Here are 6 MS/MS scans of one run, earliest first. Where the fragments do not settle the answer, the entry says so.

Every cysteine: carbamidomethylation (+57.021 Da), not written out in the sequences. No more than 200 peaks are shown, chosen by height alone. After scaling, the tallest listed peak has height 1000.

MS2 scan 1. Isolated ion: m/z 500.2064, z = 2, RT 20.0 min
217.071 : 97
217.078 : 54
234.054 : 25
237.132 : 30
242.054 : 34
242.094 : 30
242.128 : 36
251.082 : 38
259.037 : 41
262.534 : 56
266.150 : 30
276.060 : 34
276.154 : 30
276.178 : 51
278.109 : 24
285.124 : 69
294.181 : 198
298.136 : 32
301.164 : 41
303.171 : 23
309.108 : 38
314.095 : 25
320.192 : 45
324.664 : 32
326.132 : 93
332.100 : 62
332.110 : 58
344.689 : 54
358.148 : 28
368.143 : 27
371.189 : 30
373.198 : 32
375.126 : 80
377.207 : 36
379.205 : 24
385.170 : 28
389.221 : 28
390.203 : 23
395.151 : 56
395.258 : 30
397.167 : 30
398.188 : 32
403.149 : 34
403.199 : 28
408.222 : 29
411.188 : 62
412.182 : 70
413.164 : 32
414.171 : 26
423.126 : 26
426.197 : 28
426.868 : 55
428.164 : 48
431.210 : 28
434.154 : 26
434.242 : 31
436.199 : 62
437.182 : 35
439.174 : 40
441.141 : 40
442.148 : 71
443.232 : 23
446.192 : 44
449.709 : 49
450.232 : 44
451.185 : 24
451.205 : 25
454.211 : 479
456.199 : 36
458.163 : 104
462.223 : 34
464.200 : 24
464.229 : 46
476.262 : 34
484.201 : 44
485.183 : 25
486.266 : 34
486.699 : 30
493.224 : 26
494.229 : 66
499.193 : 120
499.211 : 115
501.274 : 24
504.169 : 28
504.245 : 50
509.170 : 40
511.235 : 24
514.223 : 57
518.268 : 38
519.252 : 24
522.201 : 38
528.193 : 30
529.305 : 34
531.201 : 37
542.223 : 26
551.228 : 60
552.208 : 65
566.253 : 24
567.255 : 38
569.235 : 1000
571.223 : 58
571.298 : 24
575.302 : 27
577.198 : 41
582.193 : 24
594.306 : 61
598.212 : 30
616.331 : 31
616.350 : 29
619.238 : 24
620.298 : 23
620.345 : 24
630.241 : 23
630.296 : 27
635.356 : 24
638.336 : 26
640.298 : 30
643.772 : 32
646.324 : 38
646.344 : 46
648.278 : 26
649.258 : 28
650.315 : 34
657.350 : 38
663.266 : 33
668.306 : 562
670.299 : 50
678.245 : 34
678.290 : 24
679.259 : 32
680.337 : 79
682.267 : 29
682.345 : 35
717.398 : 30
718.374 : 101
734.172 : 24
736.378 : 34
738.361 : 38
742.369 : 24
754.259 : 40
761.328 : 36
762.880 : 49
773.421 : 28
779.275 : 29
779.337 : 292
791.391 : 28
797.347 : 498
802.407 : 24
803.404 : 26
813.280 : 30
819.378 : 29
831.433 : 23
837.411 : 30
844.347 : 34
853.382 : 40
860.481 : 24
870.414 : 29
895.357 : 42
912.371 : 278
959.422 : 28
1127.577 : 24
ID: SDEVDCFK, probability 0.99
PTMs: only the fixed ones
Explained intensity: 41%
Order not shown by the fragments: F7-K8
Explained peaks:
y4 2+	285.124
y2	294.181
b3-H2O	314.095
b3	332.110
b4-H2O	413.164
y3-H2O	436.199
y3-NH3	437.182
y3	454.211
VDCF internal	522.201
b5-H2O	528.193
y4-H2O	551.228
y4-NH3	552.208
y4	569.235
y5	668.306
y6-H2O	779.337
y6	797.347
y7-NH3	895.357
y7	912.371

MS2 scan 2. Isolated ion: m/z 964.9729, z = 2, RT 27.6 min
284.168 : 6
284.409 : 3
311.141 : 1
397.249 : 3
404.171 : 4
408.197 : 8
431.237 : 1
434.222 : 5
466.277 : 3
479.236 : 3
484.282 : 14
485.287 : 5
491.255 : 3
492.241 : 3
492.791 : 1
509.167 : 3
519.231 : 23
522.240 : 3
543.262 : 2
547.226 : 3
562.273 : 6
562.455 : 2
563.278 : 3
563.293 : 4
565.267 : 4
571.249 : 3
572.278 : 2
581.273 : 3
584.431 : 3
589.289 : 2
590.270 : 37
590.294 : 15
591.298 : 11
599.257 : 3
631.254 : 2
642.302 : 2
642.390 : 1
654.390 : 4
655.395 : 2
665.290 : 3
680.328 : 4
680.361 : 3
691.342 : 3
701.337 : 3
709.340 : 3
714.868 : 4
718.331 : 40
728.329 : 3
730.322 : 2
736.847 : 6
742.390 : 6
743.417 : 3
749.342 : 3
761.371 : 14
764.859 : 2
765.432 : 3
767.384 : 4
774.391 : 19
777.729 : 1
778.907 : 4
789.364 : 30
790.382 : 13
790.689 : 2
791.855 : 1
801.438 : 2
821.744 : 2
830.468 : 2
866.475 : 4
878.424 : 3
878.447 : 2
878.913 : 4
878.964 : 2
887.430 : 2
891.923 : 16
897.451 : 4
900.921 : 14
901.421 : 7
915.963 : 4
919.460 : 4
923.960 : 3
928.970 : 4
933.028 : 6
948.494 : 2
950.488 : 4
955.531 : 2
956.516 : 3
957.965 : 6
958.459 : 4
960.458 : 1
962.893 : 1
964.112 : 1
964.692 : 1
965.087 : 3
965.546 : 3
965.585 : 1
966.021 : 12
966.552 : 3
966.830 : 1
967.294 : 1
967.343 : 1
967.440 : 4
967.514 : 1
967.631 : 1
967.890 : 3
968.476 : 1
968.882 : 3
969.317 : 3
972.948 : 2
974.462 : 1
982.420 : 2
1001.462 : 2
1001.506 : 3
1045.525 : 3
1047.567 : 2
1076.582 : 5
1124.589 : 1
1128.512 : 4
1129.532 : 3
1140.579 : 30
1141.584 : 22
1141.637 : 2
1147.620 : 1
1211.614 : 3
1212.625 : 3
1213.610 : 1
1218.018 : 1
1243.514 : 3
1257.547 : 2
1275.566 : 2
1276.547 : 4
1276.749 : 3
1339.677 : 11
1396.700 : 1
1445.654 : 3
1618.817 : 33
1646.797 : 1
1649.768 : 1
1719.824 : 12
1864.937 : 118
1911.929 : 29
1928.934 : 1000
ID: FYAHAQAPNQM[Oxidation]AVSLHK, probability 0.99
PTMs: oxidation on M11
Explained intensity: 73%
Order not shown by the fragments: F1-Y2, P8-Q10, A12-V13
Explained peaks:
y2	284.168
b2	311.141
y3	397.249
y4-H2O	466.277
y4	484.282
y4 13C	485.287
b4	519.231
y10-NH3 2+	562.273
b5	590.270
y6	654.390
y6 13C	655.395
b12-NH3 2+	665.290
b6	718.331
y14-CH4SO 2+	742.390
a7	761.371
y14 2+	774.391
b7	789.364
y7	801.438
b16 2+	891.923
y10-CH4SO	1076.582
b10	1128.512
y10	1140.579
y10 13C	1141.584
y11-CH4SO	1147.620
y11	1211.614
y11 13C	1212.625
b11-H2O	1257.547
b11	1275.566
y12	1339.677
b13	1445.654
y15	1618.817
parent	1928.934

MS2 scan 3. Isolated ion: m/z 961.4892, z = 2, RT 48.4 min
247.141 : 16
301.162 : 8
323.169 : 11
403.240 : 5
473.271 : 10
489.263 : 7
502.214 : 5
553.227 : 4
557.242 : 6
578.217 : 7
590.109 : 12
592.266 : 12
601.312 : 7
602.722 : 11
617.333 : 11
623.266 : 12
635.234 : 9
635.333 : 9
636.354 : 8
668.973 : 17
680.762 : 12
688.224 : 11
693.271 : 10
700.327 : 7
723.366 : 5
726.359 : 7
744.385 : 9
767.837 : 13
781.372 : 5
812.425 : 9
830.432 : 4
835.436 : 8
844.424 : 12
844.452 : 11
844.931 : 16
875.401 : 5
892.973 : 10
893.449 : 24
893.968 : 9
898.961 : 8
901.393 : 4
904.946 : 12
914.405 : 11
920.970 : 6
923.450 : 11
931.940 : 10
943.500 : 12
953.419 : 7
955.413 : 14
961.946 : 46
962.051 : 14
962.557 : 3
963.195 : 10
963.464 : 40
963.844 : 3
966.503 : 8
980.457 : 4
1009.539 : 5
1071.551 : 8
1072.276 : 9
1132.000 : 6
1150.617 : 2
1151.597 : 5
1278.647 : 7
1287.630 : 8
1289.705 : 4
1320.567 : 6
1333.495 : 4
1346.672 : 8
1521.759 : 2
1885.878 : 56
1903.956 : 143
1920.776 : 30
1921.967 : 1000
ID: HPTVSIHGIEGAFSSPGTK, probability 0.60
Explained peaks:
y5	489.263
b6-H2O	617.333
y7	723.366
y15 2+	744.385
y17-H2O 2+	835.436
y17 2+	844.424
y17 2+ 13C	844.931
y18 2+	892.973
y10	980.457
b10	1071.551
y13	1287.630
b13	1346.672
parent	1921.967

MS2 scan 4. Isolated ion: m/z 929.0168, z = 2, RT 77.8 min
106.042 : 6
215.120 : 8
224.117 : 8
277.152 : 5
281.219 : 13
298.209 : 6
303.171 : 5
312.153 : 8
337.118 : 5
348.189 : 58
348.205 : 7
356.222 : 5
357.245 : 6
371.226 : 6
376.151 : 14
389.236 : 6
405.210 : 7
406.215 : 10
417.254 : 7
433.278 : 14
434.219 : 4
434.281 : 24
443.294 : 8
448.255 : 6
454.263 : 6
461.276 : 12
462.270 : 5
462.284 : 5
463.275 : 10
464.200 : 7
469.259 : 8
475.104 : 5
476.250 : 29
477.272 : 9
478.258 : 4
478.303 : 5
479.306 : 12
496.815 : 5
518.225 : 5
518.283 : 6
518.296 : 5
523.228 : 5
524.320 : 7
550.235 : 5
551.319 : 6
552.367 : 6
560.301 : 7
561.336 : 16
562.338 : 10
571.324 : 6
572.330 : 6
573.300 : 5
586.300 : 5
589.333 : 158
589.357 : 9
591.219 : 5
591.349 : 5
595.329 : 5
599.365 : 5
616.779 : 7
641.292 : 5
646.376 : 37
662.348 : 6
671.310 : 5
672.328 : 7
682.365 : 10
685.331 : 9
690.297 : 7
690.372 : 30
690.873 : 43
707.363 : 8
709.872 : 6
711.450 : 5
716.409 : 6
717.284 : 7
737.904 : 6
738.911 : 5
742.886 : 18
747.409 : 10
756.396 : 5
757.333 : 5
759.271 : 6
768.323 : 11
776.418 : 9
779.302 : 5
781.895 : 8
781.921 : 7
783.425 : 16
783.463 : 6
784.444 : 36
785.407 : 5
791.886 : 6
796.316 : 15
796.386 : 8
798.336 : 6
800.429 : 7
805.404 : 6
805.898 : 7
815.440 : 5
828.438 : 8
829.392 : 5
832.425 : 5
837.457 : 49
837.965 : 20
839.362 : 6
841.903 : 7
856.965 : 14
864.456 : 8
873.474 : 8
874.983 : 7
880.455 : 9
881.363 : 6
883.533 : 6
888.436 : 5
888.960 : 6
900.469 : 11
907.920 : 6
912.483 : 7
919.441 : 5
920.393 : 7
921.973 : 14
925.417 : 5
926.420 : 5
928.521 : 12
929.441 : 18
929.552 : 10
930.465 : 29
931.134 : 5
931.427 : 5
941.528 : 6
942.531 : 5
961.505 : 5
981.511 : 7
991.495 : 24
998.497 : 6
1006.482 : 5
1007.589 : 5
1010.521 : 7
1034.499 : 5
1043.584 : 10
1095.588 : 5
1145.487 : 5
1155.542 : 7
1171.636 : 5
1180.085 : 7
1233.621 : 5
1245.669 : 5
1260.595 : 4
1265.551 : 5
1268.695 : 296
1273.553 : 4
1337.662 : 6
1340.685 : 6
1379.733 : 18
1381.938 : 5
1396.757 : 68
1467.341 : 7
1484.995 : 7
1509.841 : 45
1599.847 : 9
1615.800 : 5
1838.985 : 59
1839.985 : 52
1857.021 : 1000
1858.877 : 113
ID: LAYLQPQLFHGLSELK, probability 0.90
PTMs: none
Explained intensity: 50%
Order not shown by the fragments: L1-Y3, L8-H10, L12-S13, E14-K16
Explained peaks:
b3	348.189
y3-H2O	371.226
y3	389.236
YLQ internal	405.210
a4	433.278
b4	461.276
AYLQ internal	476.250
a5	561.336
a5 13C	562.338
b5-H2O	571.324
y5-NH3	572.330
b5	589.333
y5	589.357
y6	646.376
y12-NH3 2+	690.372
y12-NH3 2+ 13C	690.873
y14-NH3 2+	828.438
y9	1043.584
y10	1171.636
y12-NH3	1379.733
y12	1396.757
y13	1509.841
parent	1857.021

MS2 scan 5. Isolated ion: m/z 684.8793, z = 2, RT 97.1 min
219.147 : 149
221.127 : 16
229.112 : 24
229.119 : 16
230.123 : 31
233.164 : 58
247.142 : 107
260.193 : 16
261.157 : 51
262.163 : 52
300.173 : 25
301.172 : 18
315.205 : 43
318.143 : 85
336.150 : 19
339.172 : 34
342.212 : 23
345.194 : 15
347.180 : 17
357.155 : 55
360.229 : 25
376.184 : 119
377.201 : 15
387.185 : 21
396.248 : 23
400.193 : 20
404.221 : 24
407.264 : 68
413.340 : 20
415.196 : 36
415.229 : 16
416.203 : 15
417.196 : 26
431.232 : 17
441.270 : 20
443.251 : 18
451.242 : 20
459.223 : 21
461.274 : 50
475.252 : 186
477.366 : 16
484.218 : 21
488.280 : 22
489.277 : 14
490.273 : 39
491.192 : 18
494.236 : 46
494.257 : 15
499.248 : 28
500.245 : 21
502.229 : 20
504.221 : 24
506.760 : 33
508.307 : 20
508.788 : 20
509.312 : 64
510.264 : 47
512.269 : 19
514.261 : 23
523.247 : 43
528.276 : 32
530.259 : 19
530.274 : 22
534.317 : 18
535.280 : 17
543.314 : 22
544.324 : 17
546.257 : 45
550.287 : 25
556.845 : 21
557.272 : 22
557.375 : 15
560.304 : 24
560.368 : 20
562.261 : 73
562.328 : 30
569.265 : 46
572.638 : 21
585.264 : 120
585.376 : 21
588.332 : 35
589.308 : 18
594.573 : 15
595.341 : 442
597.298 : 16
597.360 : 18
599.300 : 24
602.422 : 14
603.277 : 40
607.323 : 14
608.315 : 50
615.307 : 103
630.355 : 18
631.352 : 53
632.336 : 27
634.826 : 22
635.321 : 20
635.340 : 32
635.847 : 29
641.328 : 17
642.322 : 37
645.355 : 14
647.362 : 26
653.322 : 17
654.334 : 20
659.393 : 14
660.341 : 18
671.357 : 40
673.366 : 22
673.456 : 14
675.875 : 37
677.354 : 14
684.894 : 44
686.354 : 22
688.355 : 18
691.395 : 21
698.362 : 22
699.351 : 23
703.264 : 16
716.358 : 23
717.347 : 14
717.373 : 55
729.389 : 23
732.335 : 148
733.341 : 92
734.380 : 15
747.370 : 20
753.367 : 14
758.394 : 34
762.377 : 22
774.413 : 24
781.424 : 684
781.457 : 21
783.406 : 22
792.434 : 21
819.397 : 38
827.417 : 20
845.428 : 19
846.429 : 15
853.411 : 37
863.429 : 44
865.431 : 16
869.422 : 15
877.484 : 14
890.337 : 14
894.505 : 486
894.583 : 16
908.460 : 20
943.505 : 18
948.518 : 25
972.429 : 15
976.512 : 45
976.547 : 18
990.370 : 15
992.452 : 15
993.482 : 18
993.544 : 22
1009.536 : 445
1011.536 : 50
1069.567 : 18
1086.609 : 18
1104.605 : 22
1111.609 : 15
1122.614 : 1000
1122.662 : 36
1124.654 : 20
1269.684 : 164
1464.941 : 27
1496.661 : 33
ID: VFLDLWSTFLK, probability 0.99
PTMs: none
Explained intensity: 53%
Order not shown by the fragments: L10-K11
Explained peaks:
a2	219.147
LD internal	229.119
FL-CO internal	233.164
b2	247.142
y2	260.193
FL internal	261.157
b3-H2O	342.212
b3	360.229
FLD internal	376.184
y3	407.264
DLW internal	415.196
DLW internal 13C	416.203
b4	475.252
DLWS internal	502.229
y4	508.307
LDLW internal	528.276
b5	588.332
y5	595.341
y10 2+	635.340
y10 2+ 13C	635.847
parent-H2O 2+	675.875
b6	774.413
y6	781.424
y7-NH3	877.484
y7	894.505
y8	1009.536
y9-H2O	1104.605
y9	1122.614
y10	1269.684

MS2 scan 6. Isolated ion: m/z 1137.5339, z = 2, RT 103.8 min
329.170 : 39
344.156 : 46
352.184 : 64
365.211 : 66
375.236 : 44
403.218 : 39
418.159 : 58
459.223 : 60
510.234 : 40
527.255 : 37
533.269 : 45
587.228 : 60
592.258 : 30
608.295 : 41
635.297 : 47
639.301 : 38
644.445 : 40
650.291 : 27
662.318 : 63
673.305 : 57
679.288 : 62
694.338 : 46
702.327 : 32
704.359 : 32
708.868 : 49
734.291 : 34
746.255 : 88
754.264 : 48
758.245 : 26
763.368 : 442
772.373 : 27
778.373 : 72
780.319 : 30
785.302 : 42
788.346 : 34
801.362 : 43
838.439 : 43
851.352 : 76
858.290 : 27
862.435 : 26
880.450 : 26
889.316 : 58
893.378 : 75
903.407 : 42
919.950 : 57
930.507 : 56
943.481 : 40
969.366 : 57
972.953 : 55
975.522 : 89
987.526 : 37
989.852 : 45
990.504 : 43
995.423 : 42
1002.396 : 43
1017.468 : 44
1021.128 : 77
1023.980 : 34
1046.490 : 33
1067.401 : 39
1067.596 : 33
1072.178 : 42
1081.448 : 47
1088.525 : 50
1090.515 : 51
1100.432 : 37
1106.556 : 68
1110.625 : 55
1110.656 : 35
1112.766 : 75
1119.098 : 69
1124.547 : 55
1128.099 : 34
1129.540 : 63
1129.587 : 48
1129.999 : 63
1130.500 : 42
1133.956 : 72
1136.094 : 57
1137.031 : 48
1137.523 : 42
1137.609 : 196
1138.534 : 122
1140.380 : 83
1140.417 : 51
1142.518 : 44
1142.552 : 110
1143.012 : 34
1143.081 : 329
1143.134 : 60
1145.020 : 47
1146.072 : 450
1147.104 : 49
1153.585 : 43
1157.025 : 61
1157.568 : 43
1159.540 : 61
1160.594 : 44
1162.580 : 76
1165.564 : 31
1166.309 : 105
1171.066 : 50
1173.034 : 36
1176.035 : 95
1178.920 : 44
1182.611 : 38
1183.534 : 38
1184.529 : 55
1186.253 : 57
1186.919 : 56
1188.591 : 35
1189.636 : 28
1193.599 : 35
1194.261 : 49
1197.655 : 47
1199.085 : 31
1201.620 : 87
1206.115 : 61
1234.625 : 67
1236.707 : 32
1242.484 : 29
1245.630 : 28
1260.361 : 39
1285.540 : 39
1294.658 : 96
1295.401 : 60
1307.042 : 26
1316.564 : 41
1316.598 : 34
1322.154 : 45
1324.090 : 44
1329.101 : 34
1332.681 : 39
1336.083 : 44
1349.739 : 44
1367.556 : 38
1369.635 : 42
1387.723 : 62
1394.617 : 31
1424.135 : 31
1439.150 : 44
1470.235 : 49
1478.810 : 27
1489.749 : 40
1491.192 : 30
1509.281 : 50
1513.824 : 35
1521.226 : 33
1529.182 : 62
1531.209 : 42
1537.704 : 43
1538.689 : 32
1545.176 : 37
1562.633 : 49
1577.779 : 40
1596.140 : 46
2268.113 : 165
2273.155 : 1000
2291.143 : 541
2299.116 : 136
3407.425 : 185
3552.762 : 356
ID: DLTFSDVDSTSMLVTWDVSR, probability 0.90
PTMs: none
Explained intensity: 12%
Order not shown by the fragments: D1-T3, F4-D6, W16-R20
Explained peaks:
b4-H2O	459.223
y11-NH3 2+	639.301
y5	662.318
b6	679.288
y6	763.368
b7	778.373
y7	862.435
b8	893.378
y17 2+	972.953
y8	975.522
b10	1081.448
y9	1106.556
parent 2+	1137.523
y10	1193.599
y11	1294.658
b13-H2O	1394.617
y14-H2O	1577.779

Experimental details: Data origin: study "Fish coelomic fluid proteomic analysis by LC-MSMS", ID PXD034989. Cleaved with trypsin. Instrument used: timsTOF Pro.